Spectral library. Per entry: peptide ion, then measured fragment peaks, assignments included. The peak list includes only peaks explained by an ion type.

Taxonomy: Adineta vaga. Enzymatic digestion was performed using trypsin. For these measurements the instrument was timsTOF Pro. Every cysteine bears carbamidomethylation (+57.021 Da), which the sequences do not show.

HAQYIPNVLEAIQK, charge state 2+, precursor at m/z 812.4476
275.169:12 y2 / 319.147:8 b3-18 / 337.162:15 b3 / 363.168:5 AQY internal / 462.240:17 b8(2+) / 472.233:12 a4 / 500.227:27 b4 / 518.783:10 b9(2+) / 553.298:10 PNVLE internal / 583.305:9 b10(2+)
585.318:12 a5 / 588.332:10 y5 / 613.310:100 b5 / 618.826:7 b11(2+) / 624.338:12 PNVLEA internal / 701.418:12 y6 / 803.444:19 precursor-18(2+) / 803.939:29 precursor-17(2+) / 923.470:26 b8 / 1011.582:58 y9
1036.566:40 b9 / 1124.671:9 y10 / 1165.607:14 b10 / 1287.739:5 y11 / 1349.722:9 b12
Probability correct: 99%